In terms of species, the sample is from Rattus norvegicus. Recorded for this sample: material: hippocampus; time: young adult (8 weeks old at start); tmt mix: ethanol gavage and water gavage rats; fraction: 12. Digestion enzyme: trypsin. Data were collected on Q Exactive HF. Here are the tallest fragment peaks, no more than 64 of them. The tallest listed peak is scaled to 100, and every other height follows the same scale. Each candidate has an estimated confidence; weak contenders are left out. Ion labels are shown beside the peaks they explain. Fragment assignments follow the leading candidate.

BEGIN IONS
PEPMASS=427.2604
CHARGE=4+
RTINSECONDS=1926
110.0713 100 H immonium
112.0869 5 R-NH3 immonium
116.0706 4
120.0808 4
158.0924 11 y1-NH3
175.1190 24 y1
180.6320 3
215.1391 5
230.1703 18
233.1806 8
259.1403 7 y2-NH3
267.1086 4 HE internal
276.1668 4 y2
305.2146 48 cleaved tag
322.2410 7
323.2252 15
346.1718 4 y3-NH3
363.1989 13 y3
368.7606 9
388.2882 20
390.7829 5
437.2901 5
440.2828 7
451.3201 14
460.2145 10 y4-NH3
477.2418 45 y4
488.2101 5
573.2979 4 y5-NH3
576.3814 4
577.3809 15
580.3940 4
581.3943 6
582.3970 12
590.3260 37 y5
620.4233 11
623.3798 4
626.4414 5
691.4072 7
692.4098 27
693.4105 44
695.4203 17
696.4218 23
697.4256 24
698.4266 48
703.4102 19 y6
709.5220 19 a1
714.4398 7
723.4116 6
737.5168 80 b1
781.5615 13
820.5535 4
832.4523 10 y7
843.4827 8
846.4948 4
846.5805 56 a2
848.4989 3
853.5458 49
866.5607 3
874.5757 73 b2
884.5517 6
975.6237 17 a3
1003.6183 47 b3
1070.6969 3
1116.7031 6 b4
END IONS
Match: [+304.2071]-K[+304.2071]HELLNSTR - almost certain
Share of listed intensity explained: 57%
Cleavages seen: 8 of 8
Source protein: General transcription factor II-I (Gtf2i, Q5U2Y1)
Protein's organism: Rattus norvegicus
Precursor neutral mass: 1705.012 Da
Residues whose order the peaks leave open: none